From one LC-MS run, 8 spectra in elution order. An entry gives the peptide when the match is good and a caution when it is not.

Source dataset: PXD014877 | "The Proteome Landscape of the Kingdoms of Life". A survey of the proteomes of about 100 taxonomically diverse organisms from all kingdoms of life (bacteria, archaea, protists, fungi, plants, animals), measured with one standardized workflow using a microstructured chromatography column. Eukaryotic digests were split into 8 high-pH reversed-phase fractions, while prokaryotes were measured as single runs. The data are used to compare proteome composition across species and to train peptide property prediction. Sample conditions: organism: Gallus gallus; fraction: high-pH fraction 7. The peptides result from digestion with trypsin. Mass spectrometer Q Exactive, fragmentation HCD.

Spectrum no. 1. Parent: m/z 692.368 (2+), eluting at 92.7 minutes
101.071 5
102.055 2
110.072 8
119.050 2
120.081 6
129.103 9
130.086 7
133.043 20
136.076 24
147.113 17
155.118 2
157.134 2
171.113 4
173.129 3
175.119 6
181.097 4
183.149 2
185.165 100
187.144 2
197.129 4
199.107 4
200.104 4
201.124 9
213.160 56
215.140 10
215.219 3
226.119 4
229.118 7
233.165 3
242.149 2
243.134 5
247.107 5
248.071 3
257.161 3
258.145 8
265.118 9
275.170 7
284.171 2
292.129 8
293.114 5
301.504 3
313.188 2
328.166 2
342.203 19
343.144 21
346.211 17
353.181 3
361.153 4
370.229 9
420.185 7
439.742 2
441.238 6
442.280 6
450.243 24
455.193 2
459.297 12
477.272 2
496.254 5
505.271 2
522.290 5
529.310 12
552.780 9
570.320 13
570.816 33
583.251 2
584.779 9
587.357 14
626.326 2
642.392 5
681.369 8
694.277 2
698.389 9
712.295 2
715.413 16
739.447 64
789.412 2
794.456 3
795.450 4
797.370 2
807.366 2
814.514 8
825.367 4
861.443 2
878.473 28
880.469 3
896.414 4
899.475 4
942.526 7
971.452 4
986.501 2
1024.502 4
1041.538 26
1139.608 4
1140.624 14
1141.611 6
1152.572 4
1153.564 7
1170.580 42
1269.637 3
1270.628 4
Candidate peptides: {"LVEYYQQLAQK via the M+1 peak": 0.99}
Chemical formula: C64H99N15O19 | Explained intensity: 55% | Backbone bonds with an ion: 10 of 10 | Source protein: Dynactin subunit 4 (DCTN4, E1BQQ5) | Protein's organism: Gallus gallus | Stretches of unproven order: none
Ion assignments: 185.165: a2; 213.160: b2; 1170.580: y9; 878.473: y7; 1041.538: y8; 136.076: imm(Y); 342.203: b3; 346.211: y3; 147.113: y1; 715.413: y6; 587.357: y5; 570.320: y5-17; 459.297: y4; 265.118: EY-28 internal; 698.389: y6-17; 129.103: y1-18; 201.124: VE-28 internal; 292.129: YQ internal; 258.145: y2-17; 275.170: y2; 1153.564: y9-17; 130.086: y1-17; 229.118: VE internal; 293.114: EY internal; 101.071: imm(Q); 200.104: AQ internal; 1152.572: y9-18; 1024.502: y8-17; 1269.637: y10; 257.161: y2-18; 102.055: imm(E); 505.271: b4; 455.193: YYQ internal; 861.443: y7-17; 313.188: QLA internal; 583.251: YYQQ internal; 477.272: a4; 626.326: y10-18^2; 439.742: y7^2; 242.149: QL internal

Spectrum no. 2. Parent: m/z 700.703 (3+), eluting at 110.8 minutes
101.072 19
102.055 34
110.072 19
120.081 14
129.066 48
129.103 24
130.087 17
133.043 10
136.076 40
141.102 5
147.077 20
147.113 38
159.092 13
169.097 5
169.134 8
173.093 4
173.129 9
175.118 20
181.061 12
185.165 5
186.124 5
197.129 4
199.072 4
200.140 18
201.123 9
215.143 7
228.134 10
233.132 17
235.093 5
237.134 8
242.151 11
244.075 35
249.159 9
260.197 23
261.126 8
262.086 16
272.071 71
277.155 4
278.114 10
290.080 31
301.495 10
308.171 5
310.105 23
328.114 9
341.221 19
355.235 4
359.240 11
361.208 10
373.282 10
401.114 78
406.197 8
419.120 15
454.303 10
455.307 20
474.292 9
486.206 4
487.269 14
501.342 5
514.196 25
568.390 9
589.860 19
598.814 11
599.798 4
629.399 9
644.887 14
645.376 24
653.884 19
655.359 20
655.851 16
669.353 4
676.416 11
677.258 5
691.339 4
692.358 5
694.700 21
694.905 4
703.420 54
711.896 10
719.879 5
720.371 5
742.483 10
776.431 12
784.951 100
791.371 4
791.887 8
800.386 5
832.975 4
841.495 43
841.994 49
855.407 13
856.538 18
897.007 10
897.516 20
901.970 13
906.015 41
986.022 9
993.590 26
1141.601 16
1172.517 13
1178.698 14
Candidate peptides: {"EC(cam)EYR(me)VQKHNIQQLLK": 0.40, "EC(cam)ER(me)YVQKHNIQQLLK": 0.25, "EC(cam)ERYVQK(me)HNIQQLLK": 0.05}
Ion assignments under the best match: 401.114: b3-18; 272.071: b2-18; 841.994: y13^2 13C; 841.495: y13^2; 906.015: y14^2; 136.076: imm(Y); 147.113: y1; 102.055: a1; 290.080: b2; 993.590: y8; 129.103: y1-18; 260.197: y2; 694.700: precursor-18^3; 897.516: y14-17^2; 110.072: imm(H); 101.072: imm(Q); 856.538: y7; 130.087: y1-17; 262.086: a2; 419.120: b3; 855.407: b13-18^2; 897.007: y14-18^2; 133.043: imm(C(cam)); 742.483: y6; 373.282: y3; 986.022: y15^2; 629.399: y5; 791.887: b12-17^2; 800.386: b12^2; 501.342: y4; 355.235: QLL internal; 832.975: y13-17^2; 791.371: b12-18^2

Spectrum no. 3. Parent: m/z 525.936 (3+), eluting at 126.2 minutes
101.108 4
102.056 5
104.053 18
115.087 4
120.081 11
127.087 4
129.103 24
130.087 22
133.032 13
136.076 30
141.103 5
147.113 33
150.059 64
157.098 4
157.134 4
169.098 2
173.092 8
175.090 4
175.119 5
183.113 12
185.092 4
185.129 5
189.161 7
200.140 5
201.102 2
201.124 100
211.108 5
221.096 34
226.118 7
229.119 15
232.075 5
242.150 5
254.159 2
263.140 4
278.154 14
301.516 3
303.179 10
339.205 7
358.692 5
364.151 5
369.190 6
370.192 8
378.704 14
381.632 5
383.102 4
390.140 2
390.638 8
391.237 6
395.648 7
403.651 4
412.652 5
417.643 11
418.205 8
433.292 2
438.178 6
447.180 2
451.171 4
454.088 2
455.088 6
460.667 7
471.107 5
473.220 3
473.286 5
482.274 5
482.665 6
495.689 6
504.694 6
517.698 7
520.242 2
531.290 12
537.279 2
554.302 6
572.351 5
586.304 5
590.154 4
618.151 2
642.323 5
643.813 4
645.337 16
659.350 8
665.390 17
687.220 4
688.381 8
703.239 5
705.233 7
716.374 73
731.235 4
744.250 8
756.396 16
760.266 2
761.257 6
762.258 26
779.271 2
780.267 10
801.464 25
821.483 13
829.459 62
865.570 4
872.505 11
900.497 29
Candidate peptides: {"AC(cam)LQLYAPQLDAGR": 0.90}
Chemical formula: C68H110N20O21S | Explained intensity: 12% | Backbone bonds with an ion: 9 of 13 | Stretches of unproven order: A1-C2, L3-Q4, Y6-A7, A12-G13
Ion assignments: 136.076: imm(Y); 756.396: y7; 378.704: y7^2; 531.290: y5; 303.179: y3; 659.350: y6; 370.192: y7-17^2; 418.205: y4; 232.075: b2; 642.323: y6-17; 175.119: y1; 586.304: b5; 473.220: b4

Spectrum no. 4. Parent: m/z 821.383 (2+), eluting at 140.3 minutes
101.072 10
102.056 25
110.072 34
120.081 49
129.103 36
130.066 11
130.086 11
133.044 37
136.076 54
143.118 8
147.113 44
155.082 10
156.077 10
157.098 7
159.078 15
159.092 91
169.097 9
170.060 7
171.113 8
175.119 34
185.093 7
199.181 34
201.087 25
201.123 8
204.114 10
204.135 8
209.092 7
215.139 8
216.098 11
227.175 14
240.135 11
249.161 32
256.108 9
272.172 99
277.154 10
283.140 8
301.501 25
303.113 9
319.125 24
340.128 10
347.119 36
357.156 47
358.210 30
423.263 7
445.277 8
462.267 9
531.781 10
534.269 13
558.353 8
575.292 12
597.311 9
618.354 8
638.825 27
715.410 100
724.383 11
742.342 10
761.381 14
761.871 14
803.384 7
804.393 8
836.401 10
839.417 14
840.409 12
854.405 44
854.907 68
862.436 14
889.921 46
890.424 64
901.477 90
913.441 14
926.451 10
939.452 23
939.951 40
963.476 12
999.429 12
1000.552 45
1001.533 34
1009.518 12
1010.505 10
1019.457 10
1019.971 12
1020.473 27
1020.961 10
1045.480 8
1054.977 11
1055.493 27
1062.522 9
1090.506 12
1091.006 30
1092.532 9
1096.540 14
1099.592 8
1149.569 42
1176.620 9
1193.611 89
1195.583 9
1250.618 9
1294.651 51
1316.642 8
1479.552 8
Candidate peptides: {"WC(cam)TPSGLDATEYLK via the M+1 peak": 0.99}
Chemical formula: C73H109N17O24S | Explained intensity: 26% | Backbone bonds with an ion: 8 of 13 | Source protein: Senataxin (SETX, A0A8V1AFJ7) | Protein's organism: Gallus gallus | Stretches of unproven order: W1-C2, G6-L7, A9-E11, Y12-L13
Ion assignments: 159.092: imm(W); 1193.611: y11; 136.076: imm(Y); 1294.651: y12; 147.113: y1; 133.044: imm(C(cam)); 347.119: b2; 129.103: y1-18; 638.825: y12-18^2; 102.056: imm(E); 319.125: a2; 1096.540: y10; 839.417: y7; 1009.518: y9; 724.383: y6; 130.086: y1-17; 597.311: y11^2; 423.263: y3

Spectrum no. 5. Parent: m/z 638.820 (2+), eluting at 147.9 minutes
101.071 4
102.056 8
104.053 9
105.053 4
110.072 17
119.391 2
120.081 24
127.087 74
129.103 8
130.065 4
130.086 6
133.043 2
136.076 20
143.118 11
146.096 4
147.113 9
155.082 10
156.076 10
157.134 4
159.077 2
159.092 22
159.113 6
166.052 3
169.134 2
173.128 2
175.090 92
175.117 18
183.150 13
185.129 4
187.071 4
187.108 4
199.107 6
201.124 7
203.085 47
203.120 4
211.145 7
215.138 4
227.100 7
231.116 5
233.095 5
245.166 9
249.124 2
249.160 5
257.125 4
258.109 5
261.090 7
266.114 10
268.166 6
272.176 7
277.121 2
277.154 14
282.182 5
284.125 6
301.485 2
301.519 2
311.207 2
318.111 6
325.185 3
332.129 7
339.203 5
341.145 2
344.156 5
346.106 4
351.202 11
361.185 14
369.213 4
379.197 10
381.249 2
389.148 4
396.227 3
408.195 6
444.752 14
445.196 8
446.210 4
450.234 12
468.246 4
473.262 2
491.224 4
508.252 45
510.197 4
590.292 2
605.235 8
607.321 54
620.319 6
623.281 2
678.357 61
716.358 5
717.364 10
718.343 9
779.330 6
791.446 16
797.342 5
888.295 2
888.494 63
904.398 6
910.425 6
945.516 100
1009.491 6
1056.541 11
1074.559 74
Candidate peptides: {"AMEGPLAVFGER": 0.99}
Chemical formula: C56H89N15O17S | Explained intensity: 70% | Backbone bonds with an ion: 9 of 11 | Source protein: T-complex protein 1 subunit alpha (TCP1, Q5ZMG9) | Protein's organism: Gallus gallus | Peptide ends: one end was not made by the enzyme | Stretches of unproven order: A1-M2, G10-E11
Ion assignments: 945.516: y9; 175.090: a2; 127.087: GP-28 internal; 1074.559: y10; 888.494: y8; 678.357: y6; 607.321: y5; 203.085: b2; 508.252: y4; 120.081: imm(F); 175.117: y1; 791.446: y7; 444.752: y8^2; 361.185: y3; 183.150: PL-28 internal; 1056.541: y10-18; 266.114: EGP-18 internal; 155.082: GP internal; 104.053: imm(M); 102.056: imm(E); 332.129: b3; 211.145: PL internal; 261.090: ME internal; 284.125: EGP internal; 268.166: GPL internal; 318.111: MEG internal; 344.156: y3-17; 233.095: ME-28 internal; 282.182: PLA internal; 339.203: GPLA internal; 187.071: EG internal; 157.134: LA-28 internal; 491.224: y4-17; 389.148: b4; 185.129: LA internal; 396.227: y7^2; 159.077: EG-28 internal; 590.292: y5-17; 381.249: PLAV internal; 473.262: y9^2

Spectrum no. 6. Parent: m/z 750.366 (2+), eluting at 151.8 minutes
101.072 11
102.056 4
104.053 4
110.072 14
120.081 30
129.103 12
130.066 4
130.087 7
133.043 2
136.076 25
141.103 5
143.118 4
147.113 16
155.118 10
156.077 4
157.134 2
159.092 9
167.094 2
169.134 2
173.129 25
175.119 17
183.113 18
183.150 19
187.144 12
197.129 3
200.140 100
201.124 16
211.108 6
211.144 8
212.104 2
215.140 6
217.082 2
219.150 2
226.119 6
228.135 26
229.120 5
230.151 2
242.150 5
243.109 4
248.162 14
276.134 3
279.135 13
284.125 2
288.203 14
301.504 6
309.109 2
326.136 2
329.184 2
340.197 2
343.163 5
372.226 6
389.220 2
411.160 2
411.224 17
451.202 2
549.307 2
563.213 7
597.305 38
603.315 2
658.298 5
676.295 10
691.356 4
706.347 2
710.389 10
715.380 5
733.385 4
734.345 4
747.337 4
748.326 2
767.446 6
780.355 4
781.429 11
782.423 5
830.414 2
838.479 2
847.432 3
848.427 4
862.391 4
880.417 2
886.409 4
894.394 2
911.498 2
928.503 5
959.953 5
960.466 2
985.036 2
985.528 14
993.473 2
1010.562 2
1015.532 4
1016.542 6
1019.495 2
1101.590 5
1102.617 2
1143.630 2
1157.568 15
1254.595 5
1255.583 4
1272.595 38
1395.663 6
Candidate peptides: {"NLN(deam)GDGFAIWYTK": 0.90}
Chemical formula: C70H98N16O21 | Explained intensity: 54% | Backbone bonds with an ion: 10 of 12 | Source protein: Lectin, mannose binding 2 like (LMAN2L, A0A8V0ZKV8) | Protein's organism: Gallus gallus | Stretches of unproven order: N1-L2, G4-D5
Ion assignments: 200.140: a2; 597.305: y4; 1272.595: y11; 120.081: imm(F); 228.135: b2; 136.076: imm(Y); 411.224: y3; 201.124: LN(deam)-28 internal; 147.113: y1; 1157.568: y10; 248.162: y2; 985.528: y8; 129.103: y1-18; 781.429: y6; 710.389: y5; 159.092: imm(W); 130.087: y1-17; 211.108: b2-17; 343.163: b3; 229.120: LN(deam) internal; 928.503: y7; 1254.595: y11-18; 1255.583: y11-17; 886.409: b9-17; 276.134: GFA internal; 451.202: WYT internal; 389.220: GFAI internal; 326.136: b3-17; 230.151: y2-18

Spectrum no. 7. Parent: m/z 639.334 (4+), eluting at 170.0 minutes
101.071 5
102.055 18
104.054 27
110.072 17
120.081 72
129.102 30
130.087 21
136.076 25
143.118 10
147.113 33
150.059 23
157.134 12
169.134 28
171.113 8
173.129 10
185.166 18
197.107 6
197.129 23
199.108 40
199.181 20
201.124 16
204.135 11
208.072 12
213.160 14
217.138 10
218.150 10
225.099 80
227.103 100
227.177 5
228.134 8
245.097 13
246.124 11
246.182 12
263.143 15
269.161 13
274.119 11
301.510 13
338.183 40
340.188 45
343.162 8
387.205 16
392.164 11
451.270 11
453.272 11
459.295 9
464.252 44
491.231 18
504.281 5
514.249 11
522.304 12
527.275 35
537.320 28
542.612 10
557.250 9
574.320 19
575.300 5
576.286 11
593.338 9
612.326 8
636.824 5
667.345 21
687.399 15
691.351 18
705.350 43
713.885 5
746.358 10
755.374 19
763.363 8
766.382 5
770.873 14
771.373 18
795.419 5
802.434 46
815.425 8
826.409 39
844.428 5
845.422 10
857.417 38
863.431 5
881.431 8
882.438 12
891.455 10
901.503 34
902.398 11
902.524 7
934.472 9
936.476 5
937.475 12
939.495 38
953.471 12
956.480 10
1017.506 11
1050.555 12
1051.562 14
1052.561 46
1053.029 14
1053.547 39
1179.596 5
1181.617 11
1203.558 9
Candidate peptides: {"SHIIAAEENLH(cam)HMIVDLDNVVK": 0.45, "SHIIAAEENLHH(cam)MIVDLDNVVK": 0.15, "SHIIAAEE(cam)NLHHMIVDLDNVVK": 0.05, "SHIIAAE(cam)ENLHHMIVDLDNVVK": 0.05}
Positional isomers that this scan does not fully resolve.
Ion assignments under the best match: 225.099: b2; 802.434: y7; 705.350: b12^2; 338.183: b3; 901.503: y8; 147.113: y1; 129.102: y1-18; 104.054: imm(M); 130.087: y1-17; 574.320: y5; 771.373: b13^2 13C; 102.055: imm(E); 110.072: imm(H); 687.399: y6; 770.873: b13^2; 522.304: b5; 246.182: y2; 451.270: b4; 514.249: b13^3; 173.129: y3^2; 593.338: b6; 934.472: b16^2; 459.295: y4; 343.162: LDN internal; 197.107: a2; 795.419: y13^2; 636.824: b11^2

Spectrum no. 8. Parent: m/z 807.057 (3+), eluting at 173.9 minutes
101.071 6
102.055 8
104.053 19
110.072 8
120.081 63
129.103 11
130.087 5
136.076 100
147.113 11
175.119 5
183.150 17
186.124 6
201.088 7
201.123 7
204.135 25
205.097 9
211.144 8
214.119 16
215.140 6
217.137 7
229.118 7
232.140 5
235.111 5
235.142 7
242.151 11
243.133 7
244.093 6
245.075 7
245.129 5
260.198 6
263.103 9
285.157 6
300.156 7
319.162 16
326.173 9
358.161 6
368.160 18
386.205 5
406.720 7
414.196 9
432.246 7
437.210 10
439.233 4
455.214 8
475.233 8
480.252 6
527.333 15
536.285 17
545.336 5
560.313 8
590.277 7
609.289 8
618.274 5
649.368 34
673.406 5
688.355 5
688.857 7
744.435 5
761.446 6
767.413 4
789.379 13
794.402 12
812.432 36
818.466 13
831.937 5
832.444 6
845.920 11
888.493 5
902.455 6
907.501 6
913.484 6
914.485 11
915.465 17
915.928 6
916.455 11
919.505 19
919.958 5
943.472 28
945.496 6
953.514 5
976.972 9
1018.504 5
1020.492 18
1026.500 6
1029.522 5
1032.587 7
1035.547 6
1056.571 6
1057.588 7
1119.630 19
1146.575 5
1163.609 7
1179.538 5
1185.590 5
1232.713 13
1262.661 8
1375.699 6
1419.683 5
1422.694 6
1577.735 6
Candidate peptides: {"FGYVDFLSAEDMDK(cm)ALQLNGK": 0.30}
Ion assignments: 136.076: imm(Y); 120.081: imm(F); 204.135: y2; 104.053: imm(M); 368.160: b3; 789.379: y14^2; 129.103: y1-18; 147.113: y1; 845.920: y15^2; 976.972: y17^2; 205.097: b2; 102.055: imm(E); 186.124: y2-18; 1026.500: y18^2; 285.157: LNG internal; 1577.735: y14; 101.071: imm(Q); 130.087: y1-17; 1419.683: y12